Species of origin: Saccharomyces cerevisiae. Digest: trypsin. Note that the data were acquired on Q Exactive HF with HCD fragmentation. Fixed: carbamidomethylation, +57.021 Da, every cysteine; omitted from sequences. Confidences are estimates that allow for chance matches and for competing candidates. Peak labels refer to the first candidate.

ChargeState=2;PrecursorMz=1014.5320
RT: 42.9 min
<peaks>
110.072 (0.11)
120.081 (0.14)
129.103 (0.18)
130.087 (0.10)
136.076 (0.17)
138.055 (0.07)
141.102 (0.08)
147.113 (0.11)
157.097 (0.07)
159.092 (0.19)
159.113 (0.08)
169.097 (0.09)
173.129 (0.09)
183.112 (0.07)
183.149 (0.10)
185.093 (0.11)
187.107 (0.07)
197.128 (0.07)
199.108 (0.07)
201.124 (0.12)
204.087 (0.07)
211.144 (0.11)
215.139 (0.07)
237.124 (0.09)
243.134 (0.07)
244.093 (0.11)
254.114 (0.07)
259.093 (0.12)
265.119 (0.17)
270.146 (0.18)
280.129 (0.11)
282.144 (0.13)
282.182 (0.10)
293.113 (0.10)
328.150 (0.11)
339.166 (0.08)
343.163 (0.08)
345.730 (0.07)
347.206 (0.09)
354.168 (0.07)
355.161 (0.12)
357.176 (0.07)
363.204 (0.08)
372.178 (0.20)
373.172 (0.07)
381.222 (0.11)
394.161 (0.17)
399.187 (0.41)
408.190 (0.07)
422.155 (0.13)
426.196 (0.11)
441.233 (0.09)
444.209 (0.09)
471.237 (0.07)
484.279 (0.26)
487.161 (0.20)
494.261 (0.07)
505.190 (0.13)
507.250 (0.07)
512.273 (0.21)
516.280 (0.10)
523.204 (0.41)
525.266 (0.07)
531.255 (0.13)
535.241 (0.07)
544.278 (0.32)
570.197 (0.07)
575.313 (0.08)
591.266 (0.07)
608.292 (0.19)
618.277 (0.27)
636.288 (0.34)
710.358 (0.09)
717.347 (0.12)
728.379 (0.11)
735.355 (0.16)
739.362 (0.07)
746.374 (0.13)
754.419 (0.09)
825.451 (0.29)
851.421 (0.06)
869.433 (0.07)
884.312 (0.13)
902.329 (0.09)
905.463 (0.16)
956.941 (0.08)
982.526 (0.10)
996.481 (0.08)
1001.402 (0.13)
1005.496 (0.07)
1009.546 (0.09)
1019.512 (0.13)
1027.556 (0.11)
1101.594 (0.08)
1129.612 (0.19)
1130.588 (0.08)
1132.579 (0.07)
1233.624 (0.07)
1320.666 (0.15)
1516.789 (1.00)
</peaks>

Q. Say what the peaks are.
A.
| m/z | ion |
|---|---|
| 347.206 | y(3)+ +ATR |
| 575.313 | y(5)+ +LD |
| 1019.512 | y(9)+ |
| 1132.579 | y(10)+ +I |
| 1233.624 | y(11)+ +T |
| 1320.666 | y(12)+ +S |
| 710.358 | y(13)++ +V |
| 1516.789 | y(14)+ +P |
| 169.097 | b(2)+ +AP |
| 270.146 | b(3)+ +T |
| 399.187 | b(4)+ +E |
| 512.273 | b(5)+ +I |
| 1009.546 | b(10)+ |
| 494.261 | b(5)-H2O+ |
| 141.102 | a(2)+ |
| 484.279 | a(5)+ |
| 328.150 | internal-PTE |
| 441.233 | internal-PTEI |

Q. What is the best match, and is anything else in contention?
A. APTEIPVSTISIEDLDATR (confidence 99%)

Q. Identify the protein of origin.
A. RNA-binding protein SRO9 (SRO9, P25567), residues 45 to 63.

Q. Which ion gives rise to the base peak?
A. m/z 1516.789 is labelled y(14)+, which refers to the last 14 residues (PVSTISIEDLDATR), charge 1+.

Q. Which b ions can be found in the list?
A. b2, b3, b4, b5 and b10.